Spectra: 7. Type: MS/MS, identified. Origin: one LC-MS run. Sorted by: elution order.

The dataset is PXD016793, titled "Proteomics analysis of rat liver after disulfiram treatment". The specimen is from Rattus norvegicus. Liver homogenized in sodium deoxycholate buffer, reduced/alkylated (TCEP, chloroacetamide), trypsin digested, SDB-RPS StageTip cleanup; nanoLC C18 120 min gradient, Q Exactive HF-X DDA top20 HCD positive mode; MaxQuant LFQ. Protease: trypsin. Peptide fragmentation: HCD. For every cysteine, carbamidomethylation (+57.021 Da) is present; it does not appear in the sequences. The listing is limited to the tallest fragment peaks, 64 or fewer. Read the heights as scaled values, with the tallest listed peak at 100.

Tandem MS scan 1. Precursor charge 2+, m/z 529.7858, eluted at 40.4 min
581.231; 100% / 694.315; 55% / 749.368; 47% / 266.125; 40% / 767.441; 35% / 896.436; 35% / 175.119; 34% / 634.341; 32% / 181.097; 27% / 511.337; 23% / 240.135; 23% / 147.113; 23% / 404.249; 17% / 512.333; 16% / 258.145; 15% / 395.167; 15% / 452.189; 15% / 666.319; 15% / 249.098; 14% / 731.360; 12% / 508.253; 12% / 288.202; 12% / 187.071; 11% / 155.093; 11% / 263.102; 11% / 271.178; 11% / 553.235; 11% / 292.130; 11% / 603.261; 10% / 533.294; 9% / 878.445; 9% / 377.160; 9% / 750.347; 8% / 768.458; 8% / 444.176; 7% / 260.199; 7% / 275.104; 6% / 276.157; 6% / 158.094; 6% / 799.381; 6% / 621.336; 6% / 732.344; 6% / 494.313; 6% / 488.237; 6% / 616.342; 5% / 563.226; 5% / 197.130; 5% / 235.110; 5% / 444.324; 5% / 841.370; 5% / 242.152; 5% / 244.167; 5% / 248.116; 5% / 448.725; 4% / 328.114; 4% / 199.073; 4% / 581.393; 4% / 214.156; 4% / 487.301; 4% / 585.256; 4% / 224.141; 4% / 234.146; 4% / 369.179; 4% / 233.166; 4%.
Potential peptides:
#1 YQGEHALLK, fairly high
Error: +1.3 ppm | Order taken from the database: Y1-Q2, G3-H5, A6-L7
Fragment assignments: 147.113 -> y1, 260.199 -> y2, 444.324 -> y4, 767.441 -> y7, 292.130 -> b2, 799.381 -> b7, 275.104 -> b2-NH3

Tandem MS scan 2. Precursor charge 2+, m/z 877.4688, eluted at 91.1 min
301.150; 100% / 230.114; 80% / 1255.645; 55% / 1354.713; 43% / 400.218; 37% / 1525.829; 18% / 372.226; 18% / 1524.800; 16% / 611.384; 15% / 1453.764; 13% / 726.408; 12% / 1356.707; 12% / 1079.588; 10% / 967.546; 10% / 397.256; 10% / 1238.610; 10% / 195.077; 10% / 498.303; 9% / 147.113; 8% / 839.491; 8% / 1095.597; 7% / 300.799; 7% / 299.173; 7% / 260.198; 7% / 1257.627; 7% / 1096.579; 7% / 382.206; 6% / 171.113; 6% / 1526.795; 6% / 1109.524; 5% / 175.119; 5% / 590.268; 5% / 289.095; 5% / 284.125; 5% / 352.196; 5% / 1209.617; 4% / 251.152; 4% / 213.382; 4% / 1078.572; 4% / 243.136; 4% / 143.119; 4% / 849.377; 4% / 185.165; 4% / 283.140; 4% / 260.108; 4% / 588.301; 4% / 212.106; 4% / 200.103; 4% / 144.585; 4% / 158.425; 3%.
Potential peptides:
#1 TQAVVCQQLDLTHLK, high
Error: +2.2 ppm | Order taken from the database: T1-Q2
Fragment assignments: 147.113 -> y1, 260.198 -> y2, 397.256 -> y3, 498.303 -> y4, 611.384 -> y5, 726.408 -> y6, 839.491 -> y7, 967.546 -> y8, 1095.597 -> y9, 1255.645 -> y10, 1354.713 -> y11, 1453.764 -> y12, 1524.800 -> y13, 230.114 -> b2, 301.150 -> b3, 400.218 -> b4, 1078.572 -> y9-NH3, 212.106 -> b2-H2O, 283.140 -> b3-H2O, 284.125 -> b3-NH3, 382.206 -> b4-H2O, 1238.610 -> b11-H2O, 372.226 -> a4, 143.119 -> internal AV-CO, 171.113 -> internal AV, 200.103 -> internal QA, 251.152 -> internal HL, 260.108 -> internal VC, 289.095 -> internal CQ, 299.173 -> internal QAV, 352.196 -> internal LTH

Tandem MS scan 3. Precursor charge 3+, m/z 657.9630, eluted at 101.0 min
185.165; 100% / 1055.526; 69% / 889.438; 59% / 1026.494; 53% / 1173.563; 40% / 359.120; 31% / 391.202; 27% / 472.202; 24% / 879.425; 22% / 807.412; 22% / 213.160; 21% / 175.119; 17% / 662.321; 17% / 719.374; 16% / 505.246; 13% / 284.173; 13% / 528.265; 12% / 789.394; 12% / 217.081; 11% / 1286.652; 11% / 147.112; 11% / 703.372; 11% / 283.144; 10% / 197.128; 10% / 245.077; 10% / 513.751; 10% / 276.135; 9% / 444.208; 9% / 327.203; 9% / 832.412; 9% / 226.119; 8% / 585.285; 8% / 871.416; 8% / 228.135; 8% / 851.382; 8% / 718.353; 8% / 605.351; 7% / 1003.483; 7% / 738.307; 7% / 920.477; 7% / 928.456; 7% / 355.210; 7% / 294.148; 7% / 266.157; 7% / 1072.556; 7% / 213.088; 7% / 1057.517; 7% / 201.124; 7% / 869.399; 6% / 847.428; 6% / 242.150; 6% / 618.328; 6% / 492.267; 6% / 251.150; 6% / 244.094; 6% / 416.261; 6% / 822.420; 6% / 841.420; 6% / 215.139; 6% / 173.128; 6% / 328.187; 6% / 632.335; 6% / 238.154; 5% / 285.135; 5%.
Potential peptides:
#1 DGGQQFSEEFQTLNPM(+15.99)K, fairly high
Error: -0.4 ppm | Order taken from the database: D1-F10
Fragment assignments: 147.112 -> y1, 294.148 -> y2, 391.202 -> y3, 505.246 -> y4, 618.328 -> y5, 719.374 -> y6, 847.428 -> y7, 276.135 -> y2-H2O, 327.203 -> y3-CH4SO

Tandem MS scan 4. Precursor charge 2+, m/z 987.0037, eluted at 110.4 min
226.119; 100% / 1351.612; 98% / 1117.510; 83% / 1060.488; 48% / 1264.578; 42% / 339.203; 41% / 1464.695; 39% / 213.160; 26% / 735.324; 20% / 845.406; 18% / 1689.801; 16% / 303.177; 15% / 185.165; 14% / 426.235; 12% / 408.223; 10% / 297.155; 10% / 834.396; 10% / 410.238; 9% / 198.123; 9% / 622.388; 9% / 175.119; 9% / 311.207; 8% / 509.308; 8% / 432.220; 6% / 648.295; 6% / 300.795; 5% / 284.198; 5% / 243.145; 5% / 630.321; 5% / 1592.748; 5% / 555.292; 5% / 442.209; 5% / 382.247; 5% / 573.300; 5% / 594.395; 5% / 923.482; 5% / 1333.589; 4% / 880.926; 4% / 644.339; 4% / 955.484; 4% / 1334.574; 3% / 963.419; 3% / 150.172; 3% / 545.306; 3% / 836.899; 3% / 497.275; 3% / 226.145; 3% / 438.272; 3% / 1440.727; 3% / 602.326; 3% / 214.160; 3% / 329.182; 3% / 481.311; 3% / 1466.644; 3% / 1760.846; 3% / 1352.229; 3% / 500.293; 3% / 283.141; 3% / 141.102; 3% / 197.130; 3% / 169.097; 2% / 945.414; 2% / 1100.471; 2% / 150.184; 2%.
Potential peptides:
#1 VLAPQISFGPEVSSEEQR, high
Error: +1.4 ppm | Order taken from the database: V1-L2, P10-E11, S14-E15
Fragment assignments: 175.119 -> y1, 303.177 -> y2, 432.220 -> y3, 648.295 -> y5, 735.324 -> y6, 834.396 -> y7, 1060.488 -> y9, 1117.510 -> y10, 1264.578 -> y11, 1351.612 -> y12, 1464.695 -> y13, 1592.748 -> y14, 1689.801 -> y15, 845.406 -> y15^2, 1760.846 -> y16, 880.926 -> y16^2, 213.160 -> b2, 284.198 -> b3, 509.308 -> b5, 622.388 -> b6, 1333.589 -> y12-H2O, 1334.574 -> y12-NH3, 836.899 -> y15-NH3^2, 185.165 -> a2, 481.311 -> a5, 594.395 -> a6, 141.102 -> internal AP-CO, 169.097 -> internal AP, 198.123 -> internal PQ-CO, 226.119 -> internal PQ, 297.155 -> internal APQ, 329.182 -> internal QIS, 339.203 -> internal PQI, 410.238 -> internal LAPQ, 426.235 -> internal PQIS, 573.300 -> internal PQISF, 630.321 -> internal PQISFG

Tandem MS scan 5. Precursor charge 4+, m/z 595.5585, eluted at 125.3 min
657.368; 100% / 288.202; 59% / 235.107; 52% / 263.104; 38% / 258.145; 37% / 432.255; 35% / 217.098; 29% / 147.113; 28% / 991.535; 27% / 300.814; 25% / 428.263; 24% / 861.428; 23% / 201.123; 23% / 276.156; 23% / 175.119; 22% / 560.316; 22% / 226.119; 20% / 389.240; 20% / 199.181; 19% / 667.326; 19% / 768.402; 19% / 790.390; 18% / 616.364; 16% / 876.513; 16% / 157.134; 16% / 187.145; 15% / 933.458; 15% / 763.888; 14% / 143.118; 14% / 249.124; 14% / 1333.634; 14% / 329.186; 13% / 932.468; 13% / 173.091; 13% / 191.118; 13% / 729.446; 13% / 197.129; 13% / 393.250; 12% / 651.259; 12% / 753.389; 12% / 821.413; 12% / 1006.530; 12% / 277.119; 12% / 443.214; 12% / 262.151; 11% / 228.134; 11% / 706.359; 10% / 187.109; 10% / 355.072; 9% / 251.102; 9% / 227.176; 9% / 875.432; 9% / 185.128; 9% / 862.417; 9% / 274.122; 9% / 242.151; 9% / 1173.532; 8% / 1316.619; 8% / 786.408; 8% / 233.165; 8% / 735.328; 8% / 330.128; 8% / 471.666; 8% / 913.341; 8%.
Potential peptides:
#1 QLVHHFEIDVDIFEPQGISR, fairly high
Error: +1.3 ppm | Order taken from the database: Q1-L2, V3-D11, I12-F13, G17-I18
Fragment assignments: 175.119 -> y1, 262.151 -> y2, 432.255 -> y4, 560.316 -> y5, 657.368 -> y6, 329.186 -> y6^2, 786.408 -> y7, 242.151 -> b2, 1333.634 -> b11, 667.326 -> b11^2, 768.402 -> y7-H2O, 1316.619 -> b11-NH3, 258.145 -> internal GIS, 330.128 -> internal DVD, 443.214 -> internal IDVD

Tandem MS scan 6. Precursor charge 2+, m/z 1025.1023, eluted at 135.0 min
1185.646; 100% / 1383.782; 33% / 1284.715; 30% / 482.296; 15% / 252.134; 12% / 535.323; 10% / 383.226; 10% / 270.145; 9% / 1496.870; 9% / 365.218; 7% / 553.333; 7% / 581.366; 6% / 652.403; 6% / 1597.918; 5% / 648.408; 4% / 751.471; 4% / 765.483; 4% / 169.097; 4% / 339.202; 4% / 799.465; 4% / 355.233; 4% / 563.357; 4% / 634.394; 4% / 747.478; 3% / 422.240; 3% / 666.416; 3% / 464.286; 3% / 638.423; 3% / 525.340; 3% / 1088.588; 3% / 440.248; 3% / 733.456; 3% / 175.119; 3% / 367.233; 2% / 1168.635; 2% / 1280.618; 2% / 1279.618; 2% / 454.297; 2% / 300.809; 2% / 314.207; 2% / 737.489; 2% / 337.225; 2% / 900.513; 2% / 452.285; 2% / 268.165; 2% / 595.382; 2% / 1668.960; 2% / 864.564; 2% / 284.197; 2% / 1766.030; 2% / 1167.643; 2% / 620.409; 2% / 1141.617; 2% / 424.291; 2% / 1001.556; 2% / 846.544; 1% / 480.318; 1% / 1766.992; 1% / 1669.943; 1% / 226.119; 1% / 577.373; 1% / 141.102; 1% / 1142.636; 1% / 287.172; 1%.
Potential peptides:
#1 LGLPATIVVPSTTPALTIER, high
Error: +0.9 ppm | Order taken from the database: L1-L3, P14-E19
Fragment assignments: 175.119 -> y1, 799.465 -> y7, 900.513 -> y8, 1001.556 -> y9, 1088.588 -> y10, 1185.646 -> y11, 1284.715 -> y12, 1383.782 -> y13, 1496.870 -> y14, 1597.918 -> y15, 1668.960 -> y16, 284.197 -> b3, 452.285 -> b5, 553.333 -> b6, 666.416 -> b7, 765.483 -> b8, 864.564 -> b9, 1167.643 -> y11-H2O, 535.323 -> b6-H2O, 648.408 -> b7-H2O, 747.478 -> b8-H2O, 846.544 -> b9-H2O, 424.291 -> a5, 525.340 -> a6, 638.423 -> a7, 737.489 -> a8, 141.102 -> internal PA-CO, 169.097 -> internal PA, 252.134 -> internal PAT-H2O, 268.165 -> internal GLP, 270.145 -> internal PAT, 314.207 -> internal TIV, 339.202 -> internal GLPA, 383.226 -> internal LPAT, 482.296 -> internal PATIV, 581.366 -> internal PATIVV

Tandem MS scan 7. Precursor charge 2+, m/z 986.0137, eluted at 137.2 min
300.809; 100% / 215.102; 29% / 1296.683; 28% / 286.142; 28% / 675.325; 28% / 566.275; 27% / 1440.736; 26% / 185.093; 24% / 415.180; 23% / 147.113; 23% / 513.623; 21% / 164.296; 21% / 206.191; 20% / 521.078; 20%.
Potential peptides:
#1 DVAEFLYQVLIDSM(+15.99)ALK, fairly high
Error: +2.9 ppm | Order taken from the database: D1-V2, F5-L6, Y7-L16
Fragment assignments: 147.113 -> y1, 1296.683 -> y11, 215.102 -> b2, 286.142 -> b3, 415.180 -> b4, 675.325 -> b6